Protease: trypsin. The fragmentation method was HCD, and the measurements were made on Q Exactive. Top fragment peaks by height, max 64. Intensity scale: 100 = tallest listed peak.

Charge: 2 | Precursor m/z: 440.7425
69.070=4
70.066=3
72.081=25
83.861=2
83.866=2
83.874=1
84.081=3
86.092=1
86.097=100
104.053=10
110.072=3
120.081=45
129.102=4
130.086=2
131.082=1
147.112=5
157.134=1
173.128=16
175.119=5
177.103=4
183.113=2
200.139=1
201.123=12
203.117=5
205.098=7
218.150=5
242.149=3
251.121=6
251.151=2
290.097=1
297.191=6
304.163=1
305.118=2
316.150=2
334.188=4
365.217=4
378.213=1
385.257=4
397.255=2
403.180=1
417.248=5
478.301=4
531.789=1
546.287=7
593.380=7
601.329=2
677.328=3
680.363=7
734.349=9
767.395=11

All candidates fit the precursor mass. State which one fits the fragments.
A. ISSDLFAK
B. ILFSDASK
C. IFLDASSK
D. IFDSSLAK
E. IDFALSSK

Answer: A (ISSDLFAK).

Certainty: secure, 99%
Ion assignments: 147.112 -> y1, 218.150 -> y2, 365.217 -> y3, 478.301 -> y4, 680.363 -> y6, 767.395 -> y7, 201.123 -> b2, 403.180 -> b4, 129.102 -> y1-H2O, 130.086 -> y1-NH3, 200.139 -> y2-H2O, 183.113 -> b2-H2O, 173.128 -> a2, 290.097 -> int. SSD, 316.150 -> int. SDL, 84.081 -> imm K-NH3, 86.097 -> imm L/I, 120.081 -> imm F